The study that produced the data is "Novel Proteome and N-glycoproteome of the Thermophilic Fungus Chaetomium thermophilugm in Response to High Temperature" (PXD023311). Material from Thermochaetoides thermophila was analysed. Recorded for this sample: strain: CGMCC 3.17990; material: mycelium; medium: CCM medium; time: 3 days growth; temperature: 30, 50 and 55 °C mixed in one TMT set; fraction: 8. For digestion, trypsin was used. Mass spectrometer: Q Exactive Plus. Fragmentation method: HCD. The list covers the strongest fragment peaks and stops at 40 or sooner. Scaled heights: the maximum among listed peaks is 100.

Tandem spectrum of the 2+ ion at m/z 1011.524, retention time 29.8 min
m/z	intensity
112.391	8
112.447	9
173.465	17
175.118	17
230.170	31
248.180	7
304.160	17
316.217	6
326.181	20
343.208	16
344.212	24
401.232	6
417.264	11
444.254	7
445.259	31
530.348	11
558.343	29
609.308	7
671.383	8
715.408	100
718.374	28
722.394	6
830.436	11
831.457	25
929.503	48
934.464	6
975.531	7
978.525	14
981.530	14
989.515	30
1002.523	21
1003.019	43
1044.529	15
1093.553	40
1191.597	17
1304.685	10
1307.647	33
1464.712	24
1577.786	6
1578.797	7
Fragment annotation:
175.118: y1
230.170: tag ion
316.217: a1
326.181: y3-NH3
343.208: y3
344.212: b1
417.264: a2
444.254: y4
445.259: b2
530.348: a3
558.343: b3
715.408: y7
718.374: b4
830.436: y8
831.457: b5
929.503: y9
978.525: b6
1002.523: precursor-H2O++
1003.019: precursor-NH3++
1044.529: y10
1093.553: b7
1191.597: y11
1304.685: y12
1307.647: b9
1464.712: y13
1577.786: y14
1578.797: b12
Leading candidate: (+229.16)-NTIC(+57.02)LFDVDGTLTPAR
Match confidence: 99%
Mods: a TMT 6/10/11-plex tag on the N-terminus and carbamidomethylation on C4 | Molecular formula: C85[13C]4H145N22[15N]O28S | Theoretical neutral mass: 2021.0455 Da | Bonds covered: 12 of 15 | Organism: Chaetomium thermophilum | Order taken from the database: G10-L12, P14-A15